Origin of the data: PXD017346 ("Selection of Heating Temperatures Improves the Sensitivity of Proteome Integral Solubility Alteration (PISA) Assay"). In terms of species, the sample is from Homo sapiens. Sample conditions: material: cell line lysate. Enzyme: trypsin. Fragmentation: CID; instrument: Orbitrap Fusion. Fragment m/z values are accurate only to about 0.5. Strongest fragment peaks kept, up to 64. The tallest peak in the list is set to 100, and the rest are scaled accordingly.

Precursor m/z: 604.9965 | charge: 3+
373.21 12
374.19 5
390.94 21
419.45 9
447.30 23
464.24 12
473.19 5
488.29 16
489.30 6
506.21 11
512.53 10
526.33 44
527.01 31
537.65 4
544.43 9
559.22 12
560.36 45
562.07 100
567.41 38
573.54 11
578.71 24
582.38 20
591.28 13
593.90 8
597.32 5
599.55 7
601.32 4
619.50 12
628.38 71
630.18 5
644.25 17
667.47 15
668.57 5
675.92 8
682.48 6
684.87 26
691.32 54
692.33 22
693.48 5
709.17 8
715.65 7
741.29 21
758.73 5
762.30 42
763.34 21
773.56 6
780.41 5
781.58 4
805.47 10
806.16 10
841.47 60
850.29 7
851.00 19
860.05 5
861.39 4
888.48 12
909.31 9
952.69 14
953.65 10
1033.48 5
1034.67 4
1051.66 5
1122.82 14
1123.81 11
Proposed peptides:
1. [TMT6plex]-PGGLLLGDVAPNFEAN | probable
Calculated mass: 1811.9621 Da; Precursor mass error: +3.1 ppm; Backbone bonds with an ion: 6 of 15; From protein: Peroxiredoxin-6 (PRDX6, P30041); Precursor neutral mass: 1811.968 Da; Order taken from the database: P1-L6, G7-D8, P11-F13, A15-N16
What each peak is:
b9++ 526.33
b10++ 562.07
b5 or b12++ 667.47
y6 691.32
y6 isotope 692.33
b13++ 741.29
y7 762.30
y7 isotope 763.34
b6 780.41
b14++ 805.47
y8 861.39
b8 952.69
b8 isotope 953.65
y10 1033.48
y10 isotope 1034.67
b9 1051.66
b10 1122.82
b10 isotope 1123.81